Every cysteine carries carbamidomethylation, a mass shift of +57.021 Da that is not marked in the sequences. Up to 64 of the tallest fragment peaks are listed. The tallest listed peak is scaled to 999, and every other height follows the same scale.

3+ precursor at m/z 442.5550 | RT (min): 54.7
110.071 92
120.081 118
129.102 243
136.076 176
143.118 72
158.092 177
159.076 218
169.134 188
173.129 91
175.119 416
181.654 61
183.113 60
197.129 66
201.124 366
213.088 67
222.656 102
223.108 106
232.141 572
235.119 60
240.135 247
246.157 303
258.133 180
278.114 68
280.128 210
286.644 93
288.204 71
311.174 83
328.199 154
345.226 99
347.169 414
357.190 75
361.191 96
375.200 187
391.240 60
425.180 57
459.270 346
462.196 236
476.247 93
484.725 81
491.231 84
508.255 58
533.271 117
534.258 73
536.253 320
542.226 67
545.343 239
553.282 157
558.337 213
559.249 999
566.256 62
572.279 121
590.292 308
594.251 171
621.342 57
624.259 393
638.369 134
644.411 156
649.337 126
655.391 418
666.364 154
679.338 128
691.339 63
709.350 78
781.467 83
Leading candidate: KFYNLTPDDGR (secure)
Molecular formula: C59H88N16O19 | Precursor error: +1.5 ppm | Species: Mycobacterium tuberculosis | Stretches of unproven order: K1-N4
Matched peaks: 175.12: y1, 232.14: y2, 347.17: y3, 462.20: y4, 559.25: y5, 280.13: y5(2+), 553.28: b4, 666.36: b5, 158.09: y1-NH3, 542.23: y5-NH3, 536.25: b4-NH3, 649.34: b5-NH3, 375.20: b6-H2O(2+), 638.37: a5, 120.08: immonium F, 136.08: immonium Y
Probable co-eluting peptide: DAEQTHVSLGIR (3+), giving 288.20: y2, 345.23: y3, 545.34: y5, 644.41: y6, 781.47: y7

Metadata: Organism of origin: Mycobacterium tuberculosis H37Rv. Enzyme used for proteolysis: trypsin. Note that the instrument was Orbitrap Eclipse.